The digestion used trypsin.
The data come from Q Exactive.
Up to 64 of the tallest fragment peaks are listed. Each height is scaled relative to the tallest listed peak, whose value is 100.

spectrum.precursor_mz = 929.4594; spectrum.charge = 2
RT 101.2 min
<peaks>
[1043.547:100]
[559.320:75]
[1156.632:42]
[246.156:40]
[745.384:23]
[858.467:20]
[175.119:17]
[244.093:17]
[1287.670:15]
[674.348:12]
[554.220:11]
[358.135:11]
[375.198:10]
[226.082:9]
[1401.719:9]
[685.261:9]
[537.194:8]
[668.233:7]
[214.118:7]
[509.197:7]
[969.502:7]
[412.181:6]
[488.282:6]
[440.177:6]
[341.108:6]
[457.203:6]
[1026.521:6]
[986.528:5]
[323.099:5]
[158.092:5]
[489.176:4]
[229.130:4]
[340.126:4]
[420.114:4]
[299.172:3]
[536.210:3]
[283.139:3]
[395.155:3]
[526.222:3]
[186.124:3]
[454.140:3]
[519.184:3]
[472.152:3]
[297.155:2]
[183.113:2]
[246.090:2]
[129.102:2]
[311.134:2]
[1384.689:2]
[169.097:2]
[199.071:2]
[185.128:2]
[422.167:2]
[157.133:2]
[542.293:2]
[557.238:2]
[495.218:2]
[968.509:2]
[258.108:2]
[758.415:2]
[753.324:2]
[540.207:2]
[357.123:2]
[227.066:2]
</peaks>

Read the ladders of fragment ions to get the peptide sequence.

The precursor ion (m/z 929.4594, charge 2+) has a neutral mass of 1856.904 Da.

From a start of water plus a proton (19.018), the y ions read from the C-terminal end:
y1 175.119: +156.101 = R
y2 246.156: +71.037 = A
y3 375.198: +129.042 = E
y4 488.282: +113.084 = L/I
y5 559.320: +71.038 = A
y6 674.348: +115.028 = D
y7 745.384: +71.036 = A
y8 858.467: +113.083 = L/I
y9 986.528: +128.061 = Q
y10 1043.547: +57.019 = G
y11 1156.632: +113.085 = L/I
y12 1287.670: +131.038 = M
y13 1401.719: +114.049 = N
The last y ion falls 456.19 short of MH+, which corresponds to residues left unassigned

From a start of one proton (1.007), the b ions read from the N-terminal end:
b ion 214.118: +213.111 = a gap (could be G + R, or N + V, in either order)
b ion 457.203: +243.085 = a gap (could be D + Q, or E + N, or G + W, in either order)

Putting the steps together: (213.111 Da)(243.085 Da)NMLGQLADALEAR. This is not a full sequence. Read L as L or I.

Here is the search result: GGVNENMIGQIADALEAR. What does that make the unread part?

GGV accounts for the 213.111 gap (calc. 213.111).
NE accounts for the 243.085 gap (calc. 243.086).
Total: 1856.905 Da calculated, 1856.904 Da from the precursor.

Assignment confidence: near certain, 99%
Fragment ions: 157.133 = int. IA-CO; 158.092 = y1-NH3; 175.119 = y1; 185.128 = int. IA; 186.124 = a3; 214.118 = b3; 226.082 = int. NE-H2O; 229.130 = y2-NH3; 244.093 = int. NE; 246.090 = int. NM; 246.156 = y2; 258.108 = int. ADA; 299.172 = int. IGQ; 311.134 = b4-NH3; 340.126 = int. NEN-H2O; 358.135 = int. NEN; 375.198 = y3; 440.177 = b5-NH3; 457.203 = b5; 488.282 = y4; 489.176 = int. NENM; 542.293 = y5-NH3; 554.220 = b6-NH3; 559.320 = y5; 674.348 = y6; 685.261 = b7-NH3; 745.384 = y7; 858.467 = y8; 968.509 = y9-H2O; 969.502 = y9-NH3; 986.528 = y9; 1026.521 = y10-NH3; 1043.547 = y10; 1156.632 = y11; 1287.670 = y12; 1384.689 = y13-NH3; 1401.719 = y13